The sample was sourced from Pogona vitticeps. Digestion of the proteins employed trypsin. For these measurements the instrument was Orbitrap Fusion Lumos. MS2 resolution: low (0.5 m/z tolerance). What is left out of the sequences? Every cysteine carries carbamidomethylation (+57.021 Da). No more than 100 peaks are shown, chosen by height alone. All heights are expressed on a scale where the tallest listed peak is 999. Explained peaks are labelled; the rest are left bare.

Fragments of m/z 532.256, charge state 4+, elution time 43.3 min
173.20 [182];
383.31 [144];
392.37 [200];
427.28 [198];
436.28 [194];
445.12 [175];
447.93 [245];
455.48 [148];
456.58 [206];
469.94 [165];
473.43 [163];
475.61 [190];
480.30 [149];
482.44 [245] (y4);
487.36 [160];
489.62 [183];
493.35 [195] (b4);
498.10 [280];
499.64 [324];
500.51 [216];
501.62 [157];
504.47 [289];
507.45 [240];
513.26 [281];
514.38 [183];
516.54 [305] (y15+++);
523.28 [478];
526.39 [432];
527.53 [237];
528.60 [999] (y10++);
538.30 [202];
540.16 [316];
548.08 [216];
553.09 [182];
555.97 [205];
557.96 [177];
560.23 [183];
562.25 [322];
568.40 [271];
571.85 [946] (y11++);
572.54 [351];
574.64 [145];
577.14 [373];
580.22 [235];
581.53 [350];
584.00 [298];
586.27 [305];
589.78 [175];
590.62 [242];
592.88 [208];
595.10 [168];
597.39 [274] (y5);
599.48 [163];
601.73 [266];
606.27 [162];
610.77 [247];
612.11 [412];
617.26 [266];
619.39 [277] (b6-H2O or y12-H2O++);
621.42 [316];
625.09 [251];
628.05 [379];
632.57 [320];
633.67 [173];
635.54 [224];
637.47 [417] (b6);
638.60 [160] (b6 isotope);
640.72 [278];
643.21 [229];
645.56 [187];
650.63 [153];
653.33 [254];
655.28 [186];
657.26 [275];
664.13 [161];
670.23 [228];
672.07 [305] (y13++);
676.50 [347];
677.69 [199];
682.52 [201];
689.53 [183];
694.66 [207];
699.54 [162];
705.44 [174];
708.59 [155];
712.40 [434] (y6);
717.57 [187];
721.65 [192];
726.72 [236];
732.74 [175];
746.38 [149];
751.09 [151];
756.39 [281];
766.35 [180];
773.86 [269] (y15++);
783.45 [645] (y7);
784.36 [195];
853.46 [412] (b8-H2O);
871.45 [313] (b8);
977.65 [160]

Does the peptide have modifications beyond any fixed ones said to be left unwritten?
No, none.

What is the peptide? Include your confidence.
NLHQSGFSLSGSQADDHVAR
Confidence in the match: firm
Not ruled out: -

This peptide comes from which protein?
Dihydropyrimidinase-related protein 4 isoform X1 (DPYSL4, A0ABM5G1G1), residues 650 to 669.